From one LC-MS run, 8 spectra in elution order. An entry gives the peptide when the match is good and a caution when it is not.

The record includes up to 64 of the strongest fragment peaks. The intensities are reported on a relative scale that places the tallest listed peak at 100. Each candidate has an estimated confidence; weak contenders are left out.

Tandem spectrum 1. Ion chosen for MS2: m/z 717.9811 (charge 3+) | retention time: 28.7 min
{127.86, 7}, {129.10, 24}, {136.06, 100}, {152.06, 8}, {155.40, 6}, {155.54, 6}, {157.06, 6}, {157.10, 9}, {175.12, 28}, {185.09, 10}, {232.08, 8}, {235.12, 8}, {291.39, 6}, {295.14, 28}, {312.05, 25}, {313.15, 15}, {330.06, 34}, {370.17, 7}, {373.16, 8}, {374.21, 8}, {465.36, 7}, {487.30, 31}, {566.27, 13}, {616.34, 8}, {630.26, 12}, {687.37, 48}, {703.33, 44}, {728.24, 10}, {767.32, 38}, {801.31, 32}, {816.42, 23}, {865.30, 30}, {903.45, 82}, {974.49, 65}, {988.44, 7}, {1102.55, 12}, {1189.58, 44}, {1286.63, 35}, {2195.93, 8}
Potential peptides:
1. RM[Oxidation]S[Phospho]QEHPSQASEAELAQR at M+1, firm
Mods: oxidation on M2 and phosphorylation on S3 | Elemental formula: C82H136N29O35PS | Monoisotopic mass: 2149.9212 Da | Bond coverage: 12 of 17
Interpreted peaks: 157.10 is int PS-CO | 175.12 is y1 | 185.09 is int PS | 235.12 is int HP | 295.14 is int PSQ-H2O | 313.15 is int PSQ | 373.16 is b3-H3PO4 | 374.21 is y3 | 487.30 is y4 | 616.34 is y5 | 630.26 is b5-H3PO4 | 687.37 is y6 | 728.24 is b5 | 767.32 is b6-H3PO4 | 816.42 is y7 | 865.30 is b6 | 903.45 is y8 | 974.49 is y9 | 1102.55 is y10 | 1189.58 is y11 | 1286.63 is y12

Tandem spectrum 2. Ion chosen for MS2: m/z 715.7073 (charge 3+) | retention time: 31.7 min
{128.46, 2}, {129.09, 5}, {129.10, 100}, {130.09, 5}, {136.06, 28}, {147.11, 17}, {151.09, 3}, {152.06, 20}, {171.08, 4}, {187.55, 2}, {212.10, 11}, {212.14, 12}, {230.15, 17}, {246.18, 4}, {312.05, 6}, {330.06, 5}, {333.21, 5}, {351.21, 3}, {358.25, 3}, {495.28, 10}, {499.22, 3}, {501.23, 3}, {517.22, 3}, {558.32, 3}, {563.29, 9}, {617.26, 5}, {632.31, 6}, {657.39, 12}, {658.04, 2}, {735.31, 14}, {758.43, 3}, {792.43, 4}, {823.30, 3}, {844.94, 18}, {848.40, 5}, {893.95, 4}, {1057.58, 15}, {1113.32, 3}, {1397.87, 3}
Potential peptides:
1. KTKPPRPDS[Phospho]PTTTPNISVK at M+1, good
Mods: phosphorylation on S9 | Elemental formula: C90H155N26O32P | Monoisotopic mass: 2143.1038 Da | Bond coverage: 7 of 18
Interpreted peaks: 129.10 is y1-H2O | 130.09 is y1-NH3 | 147.11 is y1 | 212.14 is b2-H2O | 230.15 is b2 | 246.18 is y2 | 333.21 is y3 | 351.21 is int PPR | 358.25 is b3 | 495.28 is b9-H3PO4++ | 563.29 is int PPRPD | 657.39 is y6 | 844.94 is y16-H3PO4++ | 893.95 is y16++ | 1057.58 is y10

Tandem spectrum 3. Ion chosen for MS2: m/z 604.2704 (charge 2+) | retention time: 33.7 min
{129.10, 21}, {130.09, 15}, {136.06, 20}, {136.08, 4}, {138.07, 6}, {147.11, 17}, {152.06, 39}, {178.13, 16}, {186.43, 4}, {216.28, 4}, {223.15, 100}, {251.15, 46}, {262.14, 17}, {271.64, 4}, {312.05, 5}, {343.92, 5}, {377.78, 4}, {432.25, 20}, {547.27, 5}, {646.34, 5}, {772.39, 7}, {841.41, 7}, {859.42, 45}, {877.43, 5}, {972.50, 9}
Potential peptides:
1. HISGS[Phospho]VDGLDK, fair
2. HIS[Phospho]GSVDGLDK, speculative
Interpreted peaks (first sequence): 129.10 is y1-H2O | 130.09 is y1-NH3 | 147.11 is y1 | 223.15 is a2 | 251.15 is b2 | 262.14 is y2 | 432.25 is y4 | 547.27 is y5 | 646.34 is y6 | 772.39 is y8-H3PO4 | 859.42 is y9-H3PO4 | 972.50 is y10-H3PO4

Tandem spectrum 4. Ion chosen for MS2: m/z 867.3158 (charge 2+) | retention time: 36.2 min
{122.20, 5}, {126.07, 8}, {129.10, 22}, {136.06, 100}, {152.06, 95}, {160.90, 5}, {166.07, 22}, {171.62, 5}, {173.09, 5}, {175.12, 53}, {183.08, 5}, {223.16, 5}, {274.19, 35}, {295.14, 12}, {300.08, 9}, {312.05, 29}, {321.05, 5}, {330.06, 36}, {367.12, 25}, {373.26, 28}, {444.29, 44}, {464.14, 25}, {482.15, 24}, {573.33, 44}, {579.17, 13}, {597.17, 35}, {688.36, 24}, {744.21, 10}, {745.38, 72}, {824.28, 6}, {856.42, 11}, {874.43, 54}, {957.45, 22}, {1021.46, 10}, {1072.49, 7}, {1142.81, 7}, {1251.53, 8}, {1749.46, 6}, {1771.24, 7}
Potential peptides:
1. EAS[Phospho]DDDM[Oxidation]EGDEAVVR, firm
Mods: phosphorylation on S3 and oxidation on M7 | Elemental formula: C63H101N18O35PS | Monoisotopic mass: 1732.6135 Da | Error: +2.0 ppm | Bond coverage: 10 of 14
Interpreted peaks: 173.09 is a2 | 175.12 is y1 | 183.08 is b2-H2O | 274.19 is y2 | 373.26 is y3 | 444.29 is y4 | 573.33 is y5 | 688.36 is y6 | 745.38 is y7 | 856.42 is y8-H2O | 874.43 is y8 | 1021.46 is y9 | 1072.49 is y10-CH4SO | 1251.53 is y11

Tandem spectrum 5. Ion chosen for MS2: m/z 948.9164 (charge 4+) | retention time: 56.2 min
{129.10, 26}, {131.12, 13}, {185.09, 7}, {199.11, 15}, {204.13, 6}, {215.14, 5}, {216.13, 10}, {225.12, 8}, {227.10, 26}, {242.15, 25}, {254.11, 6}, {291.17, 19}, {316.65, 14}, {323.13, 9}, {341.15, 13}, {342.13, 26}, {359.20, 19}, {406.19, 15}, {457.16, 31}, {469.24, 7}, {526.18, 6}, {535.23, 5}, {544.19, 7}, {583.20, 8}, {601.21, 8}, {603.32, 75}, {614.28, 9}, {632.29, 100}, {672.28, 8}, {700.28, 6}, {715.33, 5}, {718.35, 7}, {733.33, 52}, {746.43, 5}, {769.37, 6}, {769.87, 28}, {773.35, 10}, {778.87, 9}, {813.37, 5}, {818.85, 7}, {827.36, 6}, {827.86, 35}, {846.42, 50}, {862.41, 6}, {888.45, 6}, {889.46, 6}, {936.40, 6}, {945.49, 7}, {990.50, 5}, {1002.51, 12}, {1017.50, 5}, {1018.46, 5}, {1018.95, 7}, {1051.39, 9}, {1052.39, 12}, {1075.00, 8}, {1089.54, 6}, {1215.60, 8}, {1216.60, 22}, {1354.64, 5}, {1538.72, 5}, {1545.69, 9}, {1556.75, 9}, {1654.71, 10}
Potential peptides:
1. SKPSS[Phospho]PVVS[Phospho]EKEFNLDDNIPEDDSGVLTPEDSGK at M+1, fair
2. SKPS[Phospho]SPVVS[Phospho]EKEFNLDDNIPEDDSGVLTPEDSGK at M+1, speculative
Interpreted peaks (first sequence): 129.10 is y1-H2O | 199.11 is b2-NH3 | 204.13 is y2 | 216.13 is b2 | 291.17 is y3 | 316.65 is y6++ | 342.13 is int PED | 406.19 is y4 | 457.16 is int PEDD | 469.24 is b5-H3PO4 | 535.23 is y5 | 544.19 is int PEDDS | 601.21 is int PEDDSG | 614.28 is y6-H2O | 632.29 is y6 | 715.33 is y7-H2O | 733.33 is y7 | 773.35 is y15++ | 846.42 is y8 | 862.41 is b8 | 945.49 is y9 | 1002.51 is y10 | 1018.46 is b18-H3PO4++ | 1075.00 is b19-H3PO4++ | 1089.54 is y11 | 1545.69 is y15

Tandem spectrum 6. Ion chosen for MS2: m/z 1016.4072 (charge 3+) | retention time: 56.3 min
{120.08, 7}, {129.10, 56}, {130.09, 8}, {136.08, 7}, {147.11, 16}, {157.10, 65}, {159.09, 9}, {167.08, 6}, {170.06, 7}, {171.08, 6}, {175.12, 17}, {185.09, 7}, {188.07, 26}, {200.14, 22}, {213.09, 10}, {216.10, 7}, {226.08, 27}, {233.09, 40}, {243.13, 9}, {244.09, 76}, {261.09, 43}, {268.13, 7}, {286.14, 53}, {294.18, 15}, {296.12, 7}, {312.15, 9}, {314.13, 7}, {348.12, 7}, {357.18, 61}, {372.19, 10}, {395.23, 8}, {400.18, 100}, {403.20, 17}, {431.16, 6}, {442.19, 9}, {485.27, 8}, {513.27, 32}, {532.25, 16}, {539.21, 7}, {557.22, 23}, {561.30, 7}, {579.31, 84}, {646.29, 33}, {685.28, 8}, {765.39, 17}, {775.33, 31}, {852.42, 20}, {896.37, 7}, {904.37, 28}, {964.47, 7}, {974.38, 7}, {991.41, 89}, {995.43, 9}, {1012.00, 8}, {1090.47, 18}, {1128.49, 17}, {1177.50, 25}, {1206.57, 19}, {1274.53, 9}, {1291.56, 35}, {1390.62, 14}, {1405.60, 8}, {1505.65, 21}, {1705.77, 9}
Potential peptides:
1. MESTEENEDRLATS[Phospho]S[Phospho]PEQSWPSTFK at M+1, tentative
2. MESTEENEDRLAT[Phospho]SS[Phospho]PEQSWPSTFK at M+1, speculative
3. MESTEENEDRLAT[Phospho]S[Phospho]SPEQSWPSTFK at M+1, speculative
Interpreted peaks (first sequence): 120.08 is immonium F | 129.10 is y1-H2O | 130.09 is y1-NH3 | 147.11 is y1 | 159.09 is immonium W | 233.09 is a2 | 261.09 is b2 | 268.13 is int PST-H2O | 286.14 is int PST | 294.18 is y2 | 348.12 is b3 | 395.23 is y3 | 431.16 is b4-H2O | 442.19 is int PEQS | 561.30 is y5-H2O | 579.31 is y5 | 765.39 is y6 | 852.42 is y7 | 904.37 is y15-H2O++ | 1206.57 is y10 | 1405.60 is b12

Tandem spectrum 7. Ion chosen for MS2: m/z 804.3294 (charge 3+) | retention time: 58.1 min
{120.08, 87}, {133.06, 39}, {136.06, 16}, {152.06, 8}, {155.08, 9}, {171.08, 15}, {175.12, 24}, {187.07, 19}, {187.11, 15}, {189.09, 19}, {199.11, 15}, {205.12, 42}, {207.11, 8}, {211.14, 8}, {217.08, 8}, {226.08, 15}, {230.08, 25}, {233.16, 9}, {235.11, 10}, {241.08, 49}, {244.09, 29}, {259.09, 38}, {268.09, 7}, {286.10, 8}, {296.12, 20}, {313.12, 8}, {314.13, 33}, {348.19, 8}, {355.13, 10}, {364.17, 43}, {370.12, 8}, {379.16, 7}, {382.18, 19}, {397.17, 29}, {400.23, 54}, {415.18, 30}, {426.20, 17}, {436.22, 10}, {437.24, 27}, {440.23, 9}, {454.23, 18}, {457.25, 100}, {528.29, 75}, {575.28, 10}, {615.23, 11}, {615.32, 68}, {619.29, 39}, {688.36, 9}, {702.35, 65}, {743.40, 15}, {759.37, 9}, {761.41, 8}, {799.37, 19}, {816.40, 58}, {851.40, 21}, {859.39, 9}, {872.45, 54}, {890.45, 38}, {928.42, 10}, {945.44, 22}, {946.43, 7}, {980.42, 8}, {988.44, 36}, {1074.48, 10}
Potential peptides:
1. FSFLAS[Phospho]DTEEEEENSSAGPGAR at M+1, fair
2. FSFLASDT[Phospho]EEEEENSSAGPGAR at M+1, speculative
Interpreted peaks (first sequence): 120.08 is immonium F | 155.08 is int GP | 175.12 is y1 | 189.09 is int DT-CO | 207.11 is a2 | 217.08 is int DT | 226.08 is int EN-H2O | 235.11 is b2 | 241.08 is int EE-H2O | 244.09 is int EN | 259.09 is int EE | 348.19 is int SFL | 364.17 is b3-H2O | 382.18 is b3 | 400.23 is y4 | 440.23 is y5-NH3 | 457.25 is y5 | 528.29 is y6 | 615.32 is y7 | 702.35 is y8 | 799.37 is y9-NH3 | 816.40 is y9 | 851.40 is b8-H3PO4 | 928.42 is y10-NH3 | 945.44 is y10 | 1074.48 is y11

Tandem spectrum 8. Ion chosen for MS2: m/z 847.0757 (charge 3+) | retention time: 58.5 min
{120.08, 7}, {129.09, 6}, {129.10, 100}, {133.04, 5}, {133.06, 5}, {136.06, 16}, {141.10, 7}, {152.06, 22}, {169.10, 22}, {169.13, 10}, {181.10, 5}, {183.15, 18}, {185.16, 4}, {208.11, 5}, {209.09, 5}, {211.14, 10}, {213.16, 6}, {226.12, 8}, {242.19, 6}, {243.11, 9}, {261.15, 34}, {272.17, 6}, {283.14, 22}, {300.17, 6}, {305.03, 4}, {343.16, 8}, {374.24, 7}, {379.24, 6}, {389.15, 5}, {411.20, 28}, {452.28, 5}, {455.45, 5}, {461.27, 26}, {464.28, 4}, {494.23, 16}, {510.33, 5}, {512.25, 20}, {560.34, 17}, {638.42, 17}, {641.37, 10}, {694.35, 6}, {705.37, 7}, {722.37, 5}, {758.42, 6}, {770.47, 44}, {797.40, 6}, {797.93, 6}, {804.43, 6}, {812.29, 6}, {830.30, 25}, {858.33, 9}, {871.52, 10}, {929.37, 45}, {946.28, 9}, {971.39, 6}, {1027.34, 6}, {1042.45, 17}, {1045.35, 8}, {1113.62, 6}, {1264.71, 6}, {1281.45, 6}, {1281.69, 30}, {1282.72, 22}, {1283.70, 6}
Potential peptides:
1. ATS[Phospho]DTC[Carbamidomethyl]TEVIVPANQTPIVSLKN at M+1, speculative
2. ATSDT[Phospho]C[Carbamidomethyl]TEVIVPANQTPIVSLKN at M+1, speculative
3. AT[Phospho]SDTC[Carbamidomethyl]TEVIVPANQTPIVSLKN at M+1, speculative
4. ATSDTC[Carbamidomethyl]T[Phospho]EVIVPANQTPIVSLKN at M+1, speculative
Interpreted peaks (first sequence): 133.04 is immonium C(cam) | 133.06 is y1 | 261.15 is y2 | 283.14 is int PAN | 374.24 is y3 | 411.20 is int PANQ | 461.27 is y4 | 510.33 is int PIVSL | 512.25 is int PANQT | 560.34 is y5 | 638.42 is int PIVSLK | 770.47 is y7 | 871.52 is y8 | 946.28 is b8 | 1027.34 is b9-H2O | 1045.35 is b9 | 1113.62 is y10

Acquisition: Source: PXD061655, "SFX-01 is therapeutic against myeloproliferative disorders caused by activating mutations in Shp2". The analysed material came from Mus musculus. Recorded for this sample: material: CD11b+ myeloid bone marrow cells; genotype: Ptpn11 D61G heterozygous; time: 2 h; medium: serum-free medium; extract: TiO2-enriched phosphopeptides. The sample was digested using trypsin. Mass spectrometer used: Q Exactive.